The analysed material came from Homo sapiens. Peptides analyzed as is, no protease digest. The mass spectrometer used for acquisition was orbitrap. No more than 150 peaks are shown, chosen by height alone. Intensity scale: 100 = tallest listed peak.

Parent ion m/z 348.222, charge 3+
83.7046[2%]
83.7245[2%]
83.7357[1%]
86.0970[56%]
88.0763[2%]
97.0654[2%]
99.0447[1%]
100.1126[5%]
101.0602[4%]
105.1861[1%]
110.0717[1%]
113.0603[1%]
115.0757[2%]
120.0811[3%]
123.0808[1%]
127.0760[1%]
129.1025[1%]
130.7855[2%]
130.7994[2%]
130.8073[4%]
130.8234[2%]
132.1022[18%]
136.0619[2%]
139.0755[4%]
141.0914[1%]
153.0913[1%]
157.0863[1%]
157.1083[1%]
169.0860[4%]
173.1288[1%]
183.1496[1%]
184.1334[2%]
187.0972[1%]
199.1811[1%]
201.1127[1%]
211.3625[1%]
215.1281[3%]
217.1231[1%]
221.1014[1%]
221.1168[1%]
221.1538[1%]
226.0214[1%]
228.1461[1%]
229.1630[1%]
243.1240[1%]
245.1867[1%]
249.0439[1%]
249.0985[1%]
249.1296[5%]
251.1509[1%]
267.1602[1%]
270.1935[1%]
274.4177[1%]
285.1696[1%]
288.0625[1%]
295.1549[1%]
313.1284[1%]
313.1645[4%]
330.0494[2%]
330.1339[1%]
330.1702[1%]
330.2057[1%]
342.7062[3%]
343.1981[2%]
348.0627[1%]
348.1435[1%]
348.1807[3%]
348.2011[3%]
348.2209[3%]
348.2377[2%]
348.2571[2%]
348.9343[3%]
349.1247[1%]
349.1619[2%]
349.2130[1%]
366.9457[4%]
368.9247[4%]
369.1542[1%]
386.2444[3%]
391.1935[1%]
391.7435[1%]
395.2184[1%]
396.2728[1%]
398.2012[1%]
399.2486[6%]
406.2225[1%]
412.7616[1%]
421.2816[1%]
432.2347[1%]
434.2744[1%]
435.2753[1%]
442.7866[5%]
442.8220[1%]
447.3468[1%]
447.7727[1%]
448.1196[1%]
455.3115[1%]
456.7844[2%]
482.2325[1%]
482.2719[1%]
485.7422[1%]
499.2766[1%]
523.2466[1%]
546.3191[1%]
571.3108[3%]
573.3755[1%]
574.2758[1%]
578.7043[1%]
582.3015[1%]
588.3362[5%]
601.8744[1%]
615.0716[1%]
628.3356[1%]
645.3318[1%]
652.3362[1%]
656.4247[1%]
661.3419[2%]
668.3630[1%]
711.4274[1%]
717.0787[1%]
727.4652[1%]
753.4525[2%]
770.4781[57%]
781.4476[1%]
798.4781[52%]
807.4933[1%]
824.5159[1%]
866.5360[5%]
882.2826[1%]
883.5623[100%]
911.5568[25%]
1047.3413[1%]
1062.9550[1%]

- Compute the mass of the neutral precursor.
  1041.644 Da, from (m/z − 1.00728) × 3.

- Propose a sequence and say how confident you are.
  RAFGRPILL 0.99

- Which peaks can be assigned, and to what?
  [(86.0970, "imm(L/I)"), (120.0811, "imm(F)"), (132.1022, "y1"), (228.1461, "b2"), (245.1867, "y2"), (343.1981, "b6++"), (348.2209, "p+++"), (432.2347, "b4"), (447.7727, "b8-NH3++"), (571.3108, "b5-NH3"), (588.3362, "b5"), (668.3630, "b6-NH3"), (770.4781, "a7"), (781.4476, "b7-NH3"), (798.4781, "b7"), (883.5623, "a8"), (911.5568, "b8")]